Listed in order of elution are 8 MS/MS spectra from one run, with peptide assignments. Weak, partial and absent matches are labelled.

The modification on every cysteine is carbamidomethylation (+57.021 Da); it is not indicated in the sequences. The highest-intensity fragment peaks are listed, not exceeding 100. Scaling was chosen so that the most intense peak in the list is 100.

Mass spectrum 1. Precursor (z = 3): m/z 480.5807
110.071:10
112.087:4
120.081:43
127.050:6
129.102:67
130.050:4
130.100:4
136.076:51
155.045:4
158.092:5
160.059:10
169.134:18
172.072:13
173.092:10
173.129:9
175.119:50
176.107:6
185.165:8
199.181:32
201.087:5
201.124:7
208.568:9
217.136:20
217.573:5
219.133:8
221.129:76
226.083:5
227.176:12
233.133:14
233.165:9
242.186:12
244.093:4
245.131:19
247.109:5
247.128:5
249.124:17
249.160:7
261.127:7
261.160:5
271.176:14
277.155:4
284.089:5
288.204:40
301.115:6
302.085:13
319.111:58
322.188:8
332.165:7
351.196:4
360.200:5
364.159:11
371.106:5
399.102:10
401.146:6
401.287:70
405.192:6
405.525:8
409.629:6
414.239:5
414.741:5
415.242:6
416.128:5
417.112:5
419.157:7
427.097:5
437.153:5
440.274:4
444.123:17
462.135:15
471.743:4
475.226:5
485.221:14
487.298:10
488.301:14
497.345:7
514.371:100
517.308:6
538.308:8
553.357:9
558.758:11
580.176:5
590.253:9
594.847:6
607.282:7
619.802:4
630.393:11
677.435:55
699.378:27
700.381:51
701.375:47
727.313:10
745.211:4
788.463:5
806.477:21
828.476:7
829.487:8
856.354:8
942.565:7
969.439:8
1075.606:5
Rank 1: LIPFLEHDDANR
Chance of being right: 99%
Protein's organism: Dehalobacter restrictus
Fragment ions:
| m/z | ion |
|---|---|
| 110.071 | immonium H |
| 112.087 | immonium R-NH3 |
| 120.081 | immonium F |
| 158.092 | y1-NH3 |
| 175.119 | y1 |
| 199.181 | a2 |
| 227.176 | b2 |
| 360.200 | y3 |
| 364.159 | y6^2 |
| 405.192 | y10^3 |
| 405.525 | y10^3 M+1 |
| 475.226 | y4 |
| 485.221 | y8^2 |
| 558.758 | y9^2 |
| 590.253 | y5 |
| 607.282 | y10^2 |
| 727.313 | y6 |
| 856.354 | y7 |
| 969.439 | y8 |

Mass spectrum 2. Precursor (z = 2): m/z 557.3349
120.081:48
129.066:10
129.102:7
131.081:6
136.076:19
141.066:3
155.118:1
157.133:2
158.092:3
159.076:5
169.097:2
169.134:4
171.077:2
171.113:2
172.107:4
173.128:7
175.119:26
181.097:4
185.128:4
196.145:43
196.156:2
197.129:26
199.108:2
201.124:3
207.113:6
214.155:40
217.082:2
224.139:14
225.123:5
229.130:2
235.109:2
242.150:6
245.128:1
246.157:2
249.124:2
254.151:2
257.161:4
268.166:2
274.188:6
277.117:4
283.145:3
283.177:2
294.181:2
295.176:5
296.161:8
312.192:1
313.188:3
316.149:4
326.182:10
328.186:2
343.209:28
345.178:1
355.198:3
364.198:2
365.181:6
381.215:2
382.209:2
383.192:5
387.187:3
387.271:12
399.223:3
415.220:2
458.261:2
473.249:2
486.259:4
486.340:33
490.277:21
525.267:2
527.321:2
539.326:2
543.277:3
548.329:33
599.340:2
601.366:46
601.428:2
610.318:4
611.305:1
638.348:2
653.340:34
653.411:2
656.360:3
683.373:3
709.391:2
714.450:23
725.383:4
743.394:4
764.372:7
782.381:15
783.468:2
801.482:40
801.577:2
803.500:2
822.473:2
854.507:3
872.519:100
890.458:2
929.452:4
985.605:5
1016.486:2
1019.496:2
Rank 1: QIASLDVIVR
Chance of being right: 99%
Protein's organism: Dehalobacter restrictus
Fragment ions:
| m/z | ion |
|---|---|
| 131.081 | internal AS-CO |
| 141.066 | internal AS-H2O |
| 157.133 | internal IA-CO |
| 158.092 | y1-NH3 |
| 159.076 | internal AS |
| 173.128 | internal SL-CO |
| 175.119 | y1 |
| 185.128 | internal IA |
| 201.124 | internal SL |
| 214.155 | a2 |
| 224.139 | b2-H2O |
| 225.123 | b2-NH3 |
| 242.150 | b2 |
| 257.161 | y2-NH3 |
| 274.188 | y2 |
| 295.176 | b3-H2O |
| 296.161 | b3-NH3 |
| 313.188 | b3 |
| 316.149 | internal SLD |
| 328.186 | internal LDV |
| 382.209 | b4-H2O |
| 383.192 | b4-NH3 |
| 387.187 | internal ASLD |
| 387.271 | y3 |
| 415.220 | internal SLDV |
| 486.340 | y4 |
| 548.329 | parent-H2O^2 |
| 601.366 | y5 |
| 610.318 | b6-H2O |
| 611.305 | b6-NH3 |
| 709.391 | b7-H2O |
| 714.450 | y6 |
| 783.468 | y7-H2O |
| 801.482 | y7 |
| 822.473 | b8-H2O |
| 854.507 | y8-H2O |
| 872.519 | y8 |
| 985.605 | y9 |

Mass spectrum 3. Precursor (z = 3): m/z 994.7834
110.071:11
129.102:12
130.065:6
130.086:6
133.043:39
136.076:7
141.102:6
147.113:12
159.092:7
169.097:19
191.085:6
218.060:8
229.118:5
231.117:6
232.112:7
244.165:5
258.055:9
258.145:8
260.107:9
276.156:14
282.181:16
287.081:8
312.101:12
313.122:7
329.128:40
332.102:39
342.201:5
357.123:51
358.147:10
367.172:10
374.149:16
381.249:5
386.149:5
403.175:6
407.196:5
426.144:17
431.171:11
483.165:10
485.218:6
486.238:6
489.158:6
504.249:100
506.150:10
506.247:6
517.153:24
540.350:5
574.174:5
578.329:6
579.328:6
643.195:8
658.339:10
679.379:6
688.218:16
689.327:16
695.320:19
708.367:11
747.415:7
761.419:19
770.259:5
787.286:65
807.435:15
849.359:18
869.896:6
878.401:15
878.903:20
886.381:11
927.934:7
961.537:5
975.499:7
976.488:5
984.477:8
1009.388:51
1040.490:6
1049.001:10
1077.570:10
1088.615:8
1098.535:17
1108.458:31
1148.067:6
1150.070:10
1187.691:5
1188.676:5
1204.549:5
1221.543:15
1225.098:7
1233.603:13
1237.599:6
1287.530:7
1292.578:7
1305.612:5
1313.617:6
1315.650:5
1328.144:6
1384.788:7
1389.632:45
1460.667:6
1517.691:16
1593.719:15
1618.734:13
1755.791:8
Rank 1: CN(-nh3)VCGNVVEIVHTGAPALVCCGQPMEK
Chance of being right: 75%
Fragment ions:
| m/z | ion |
|---|---|
| 110.071 | immonium H |
| 129.102 | y1-H2O |
| 130.086 | y1-NH3 |
| 133.043 | a1 |
| 141.102 | internal AP-CO |
| 147.113 | y1 |
| 169.097 | internal AP |
| 218.060 | internal CG |
| 229.118 | internal VE |
| 232.112 | internal VC-CO |
| 258.055 | b2 |
| 258.145 | y2-H2O |
| 260.107 | internal VC |
| 276.156 | y2 |
| 282.181 | internal PAL |
| 329.128 | a3 |
| 332.102 | internal CGN |
| 342.201 | internal VEI |
| 357.123 | b3 |
| 367.172 | internal HTGA |
| 381.249 | internal PALV |
| 407.196 | y3 |
| 431.171 | internal VCGN |
| 486.238 | y4-H2O |
| 489.158 | a4 |
| 504.249 | y4 |
| 506.150 | internal CCGQ |
| 517.153 | b4 |
| 574.174 | b5 |
| 688.218 | b6 |
| 689.327 | y6 |
| 695.320 | y12^2 |
| 770.259 | b7-NH3 |
| 787.286 | b7 |
| 849.359 | y7 |
| 869.896 | y16-NH3^2 |
| 878.401 | y16^2 |
| 878.903 | y16^2 M+1 |
| 927.934 | y17^2 |
| 984.477 | y18^2 |
| 1009.388 | y8 |
| 1040.490 | y19-NH3^2 |
| 1049.001 | y19^2 |
| 1098.535 | y20^2 |
| 1108.458 | y9 |
| 1148.067 | y21^2 |
| 1221.543 | y10 |
| 1225.098 | y23-NH3^2 |
| 1233.603 | y23^2 |
| 1292.578 | y11 |
| 1313.617 | y24^2 |
| 1389.632 | y12 |
| 1460.667 | y13 |
| 1517.691 | y14 |
| 1593.719 | b15 |
| 1618.734 | y15 |
| 1755.791 | y16 |

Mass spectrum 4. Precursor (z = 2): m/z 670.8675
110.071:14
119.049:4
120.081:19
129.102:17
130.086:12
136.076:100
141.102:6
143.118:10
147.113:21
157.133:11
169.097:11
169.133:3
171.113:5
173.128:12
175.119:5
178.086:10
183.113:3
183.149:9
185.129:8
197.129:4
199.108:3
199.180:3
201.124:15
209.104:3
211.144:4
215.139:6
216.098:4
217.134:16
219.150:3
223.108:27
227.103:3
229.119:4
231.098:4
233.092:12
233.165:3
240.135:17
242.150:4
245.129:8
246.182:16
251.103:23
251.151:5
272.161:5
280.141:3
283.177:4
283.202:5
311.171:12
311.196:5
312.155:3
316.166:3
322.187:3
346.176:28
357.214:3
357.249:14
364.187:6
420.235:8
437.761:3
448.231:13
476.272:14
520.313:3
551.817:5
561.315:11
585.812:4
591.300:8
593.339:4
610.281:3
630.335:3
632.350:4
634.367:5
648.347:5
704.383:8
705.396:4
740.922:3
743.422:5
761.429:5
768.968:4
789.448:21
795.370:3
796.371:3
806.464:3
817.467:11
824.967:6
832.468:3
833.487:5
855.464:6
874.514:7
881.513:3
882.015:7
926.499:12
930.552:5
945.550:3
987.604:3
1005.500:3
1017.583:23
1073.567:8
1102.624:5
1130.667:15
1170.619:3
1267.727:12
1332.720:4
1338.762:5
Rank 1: GIPFASFTYPIK
Chance of being right: 90%
Protein's organism: Dehalobacter restrictus
Fragment ions:
| m/z | ion |
|---|---|
| 120.081 | immonium F |
| 129.102 | y1-H2O |
| 130.086 | y1-NH3 |
| 136.076 | immonium Y |
| 143.118 | a2 |
| 147.113 | y1 |
| 171.113 | b2 |
| 316.166 | internal PFA |
| 357.249 | y3 |
| 520.313 | y4 |
| 585.812 | y10^2 |
| 855.464 | y7 |
| 926.499 | y8 |
| 1073.567 | y9 |
| 1170.619 | y10 |

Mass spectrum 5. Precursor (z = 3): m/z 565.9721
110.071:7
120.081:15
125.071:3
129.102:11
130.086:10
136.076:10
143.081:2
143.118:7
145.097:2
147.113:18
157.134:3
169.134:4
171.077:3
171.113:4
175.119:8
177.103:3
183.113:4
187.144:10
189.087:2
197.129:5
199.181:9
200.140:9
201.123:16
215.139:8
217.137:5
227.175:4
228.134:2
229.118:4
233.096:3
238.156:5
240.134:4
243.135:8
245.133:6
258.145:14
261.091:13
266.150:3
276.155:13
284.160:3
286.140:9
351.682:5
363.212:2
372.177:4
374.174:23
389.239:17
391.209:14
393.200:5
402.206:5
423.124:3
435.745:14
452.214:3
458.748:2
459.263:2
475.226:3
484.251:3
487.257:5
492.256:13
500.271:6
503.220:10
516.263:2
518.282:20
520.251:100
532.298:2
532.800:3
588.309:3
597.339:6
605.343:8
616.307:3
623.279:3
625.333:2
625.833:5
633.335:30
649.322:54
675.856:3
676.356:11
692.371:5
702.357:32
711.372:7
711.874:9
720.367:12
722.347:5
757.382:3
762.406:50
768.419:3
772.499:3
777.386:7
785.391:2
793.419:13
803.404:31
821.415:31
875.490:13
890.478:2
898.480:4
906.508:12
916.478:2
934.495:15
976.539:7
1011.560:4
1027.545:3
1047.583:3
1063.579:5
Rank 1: not identified

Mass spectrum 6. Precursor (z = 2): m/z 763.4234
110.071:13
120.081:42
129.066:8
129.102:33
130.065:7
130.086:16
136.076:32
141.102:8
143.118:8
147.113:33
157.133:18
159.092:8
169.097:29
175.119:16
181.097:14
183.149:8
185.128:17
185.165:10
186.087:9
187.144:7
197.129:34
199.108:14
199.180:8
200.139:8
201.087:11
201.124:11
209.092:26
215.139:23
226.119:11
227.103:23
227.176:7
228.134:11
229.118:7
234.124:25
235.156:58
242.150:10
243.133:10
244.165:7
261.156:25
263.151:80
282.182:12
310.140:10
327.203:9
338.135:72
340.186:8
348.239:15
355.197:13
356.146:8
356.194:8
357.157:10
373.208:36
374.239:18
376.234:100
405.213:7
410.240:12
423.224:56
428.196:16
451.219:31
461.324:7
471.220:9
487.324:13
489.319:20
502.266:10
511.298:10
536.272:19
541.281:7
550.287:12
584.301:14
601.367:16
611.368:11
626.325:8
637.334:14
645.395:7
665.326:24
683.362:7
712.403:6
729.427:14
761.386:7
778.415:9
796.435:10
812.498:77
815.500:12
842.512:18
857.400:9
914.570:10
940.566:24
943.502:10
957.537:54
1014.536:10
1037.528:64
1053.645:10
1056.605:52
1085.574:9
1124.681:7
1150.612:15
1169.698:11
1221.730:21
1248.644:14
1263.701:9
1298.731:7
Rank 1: EPEIVDLQNLLNK as its M+1 isotope
Chance of being right: 90%
Protein's organism: Dehalobacter restrictus
Fragment ions:
| m/z | ion |
|---|---|
| 129.102 | y1-H2O |
| 130.086 | y1-NH3 |
| 147.113 | y1 |
| 199.108 | a2 |
| 209.092 | b2-H2O |
| 227.103 | b2 |
| 261.156 | y2 |
| 338.135 | b3-H2O |
| 340.186 | internal PEI |
| 356.146 | b3 |
| 356.194 | internal LQN |
| 374.239 | y3 |
| 451.219 | b4-H2O |
| 471.220 | internal DLQN |
| 487.324 | y4 |
| 550.287 | b5-H2O |
| 601.367 | y5 |
| 712.403 | y6-NH3 |
| 729.427 | y6 |
| 842.512 | y7 |
| 957.537 | y8 |
| 1056.605 | y9 |
| 1169.698 | y10 |
| 1298.731 | y11 |

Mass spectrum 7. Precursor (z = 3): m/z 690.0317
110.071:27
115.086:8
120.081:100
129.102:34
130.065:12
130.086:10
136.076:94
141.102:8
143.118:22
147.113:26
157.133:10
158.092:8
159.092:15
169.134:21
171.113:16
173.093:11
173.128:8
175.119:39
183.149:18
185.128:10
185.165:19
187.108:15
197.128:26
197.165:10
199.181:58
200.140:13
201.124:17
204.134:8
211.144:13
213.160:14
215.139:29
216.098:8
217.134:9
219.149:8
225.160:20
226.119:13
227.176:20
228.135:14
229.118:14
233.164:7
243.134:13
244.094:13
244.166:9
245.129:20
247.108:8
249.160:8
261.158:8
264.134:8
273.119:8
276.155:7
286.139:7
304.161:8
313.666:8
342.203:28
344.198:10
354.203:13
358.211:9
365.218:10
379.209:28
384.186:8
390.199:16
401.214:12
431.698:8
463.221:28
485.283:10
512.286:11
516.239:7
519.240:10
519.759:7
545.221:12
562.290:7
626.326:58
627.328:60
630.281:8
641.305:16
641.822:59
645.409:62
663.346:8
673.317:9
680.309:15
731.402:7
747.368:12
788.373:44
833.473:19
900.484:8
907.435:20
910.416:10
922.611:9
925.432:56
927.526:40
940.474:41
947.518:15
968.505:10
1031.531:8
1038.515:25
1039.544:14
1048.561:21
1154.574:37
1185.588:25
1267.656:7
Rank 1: SNHNGGILGGITNGMPLLFR
Chance of being right: 90%
Protein's organism: Dehalobacter restrictus
Fragment ions:
| m/z | ion |
|---|---|
| 110.071 | immonium H |
| 120.081 | immonium F |
| 158.092 | y1-NH3 |
| 175.119 | y1 |
| 645.409 | y5 |
| 680.309 | b7 |
| 833.473 | y7 |
| 907.435 | b10 |
| 947.518 | y8 |
| 1031.531 | y9-NH3 |
| 1048.561 | y9 |

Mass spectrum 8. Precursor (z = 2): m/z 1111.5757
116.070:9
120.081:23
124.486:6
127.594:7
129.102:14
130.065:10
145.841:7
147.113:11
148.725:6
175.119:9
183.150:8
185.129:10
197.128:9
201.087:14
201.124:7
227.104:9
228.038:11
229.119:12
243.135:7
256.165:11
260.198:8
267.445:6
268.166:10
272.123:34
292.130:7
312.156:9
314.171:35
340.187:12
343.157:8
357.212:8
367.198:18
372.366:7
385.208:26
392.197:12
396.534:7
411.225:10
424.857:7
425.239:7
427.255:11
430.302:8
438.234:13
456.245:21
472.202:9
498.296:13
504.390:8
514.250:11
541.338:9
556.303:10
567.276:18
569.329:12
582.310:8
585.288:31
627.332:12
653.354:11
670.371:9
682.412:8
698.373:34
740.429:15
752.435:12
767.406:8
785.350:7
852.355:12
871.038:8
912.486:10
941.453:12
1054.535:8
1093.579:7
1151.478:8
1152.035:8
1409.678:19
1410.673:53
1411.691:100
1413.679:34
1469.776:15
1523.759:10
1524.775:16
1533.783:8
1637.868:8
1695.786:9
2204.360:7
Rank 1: EAALAELLPMQE(me)GDFYGILK
Chance of being right: 80%
Fragment ions:
| m/z | ion |
|---|---|
| 120.081 | immonium F |
| 129.102 | y1-H2O |
| 147.113 | y1 |
| 201.087 | b2 |
| 256.165 | internal AAL |
| 260.198 | y2 |
| 272.123 | b3 |
| 314.171 | internal LAE |
| 357.212 | a4 |
| 367.198 | b4-H2O |
| 385.208 | b4 |
| 427.255 | internal LAEL |
| 430.302 | y4 |
| 438.234 | b5-H2O |
| 456.245 | b5 |
| 567.276 | b6-H2O |
| 585.288 | b6 |
| 698.373 | b7 |
| 740.429 | y6 |
| 912.486 | y8 |
| 1411.691 | y12 |
| 1524.775 | y13 |
| 1637.868 | y14 |

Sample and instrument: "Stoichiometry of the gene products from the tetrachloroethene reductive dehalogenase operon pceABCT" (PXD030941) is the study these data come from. The material is from Dehalobacter restrictus. Proteins were subjected to digestion with trypsin. The spectra come from Orbitrap Exploris 480, and fragmentation was by HCD.